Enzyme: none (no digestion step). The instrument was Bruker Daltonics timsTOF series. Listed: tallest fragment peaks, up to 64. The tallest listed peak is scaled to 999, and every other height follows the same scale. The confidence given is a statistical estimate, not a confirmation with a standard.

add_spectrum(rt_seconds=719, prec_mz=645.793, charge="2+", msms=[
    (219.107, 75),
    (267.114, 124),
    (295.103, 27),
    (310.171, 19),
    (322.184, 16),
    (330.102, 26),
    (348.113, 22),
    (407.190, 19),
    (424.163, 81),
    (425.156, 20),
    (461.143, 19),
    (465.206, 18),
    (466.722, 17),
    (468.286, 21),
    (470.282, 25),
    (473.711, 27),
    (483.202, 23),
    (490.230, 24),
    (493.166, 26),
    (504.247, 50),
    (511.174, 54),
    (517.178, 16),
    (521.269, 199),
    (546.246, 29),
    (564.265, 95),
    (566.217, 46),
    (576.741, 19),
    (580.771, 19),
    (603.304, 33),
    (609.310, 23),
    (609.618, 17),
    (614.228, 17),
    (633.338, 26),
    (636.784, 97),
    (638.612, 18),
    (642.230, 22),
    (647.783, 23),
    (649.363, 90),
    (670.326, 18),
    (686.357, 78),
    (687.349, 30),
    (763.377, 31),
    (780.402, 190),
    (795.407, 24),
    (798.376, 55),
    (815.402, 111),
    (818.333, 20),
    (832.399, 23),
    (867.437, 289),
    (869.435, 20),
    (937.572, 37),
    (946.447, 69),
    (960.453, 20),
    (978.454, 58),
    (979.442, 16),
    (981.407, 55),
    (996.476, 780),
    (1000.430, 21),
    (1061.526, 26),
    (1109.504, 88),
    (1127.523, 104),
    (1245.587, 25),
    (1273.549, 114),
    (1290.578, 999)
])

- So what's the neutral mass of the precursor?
  In daltons, 1289.571, from (m/z − 1.00728) × 2.

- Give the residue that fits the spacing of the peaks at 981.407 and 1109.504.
  Observed 128.097, residue mass 128.095, matched to lysine (K).

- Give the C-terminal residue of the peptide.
  Residue: tyrosine (Y).

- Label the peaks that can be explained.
  310.171 (y(2) +KY), 521.269 (y(4) +PN), 649.363 (y(5) +K), 780.402 (y(6) +M), 867.437 (y(7) +S), 996.476 (y(8) +E), 1127.523 (y(9) +M), 564.265 (y(9)++), 295.103 (b(2) +YM), 424.163 (b(3) +E), 511.174 (b(4) +S), 642.230 (b(5) +M), 981.407 (b(8) +KPN), 1109.504 (b(9) +K), 407.190 (y(3)-NH3), 504.247 (y(4)-NH3), 763.377 (y(6)-NH3), 978.454 (y(8)-H2O), 979.442 (y(8)-NH3), 490.230 (y(8)-NH3++), 493.166 (b(4)-H2O), 546.246 (b(9)-H2O++), 267.114 (a(2)), 614.228 (a(5)), 636.784 (precursor-H2O++), 1290.578 (precursor), 468.286 (int KPNK)

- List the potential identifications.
  YMESMKPNKY, probability 99%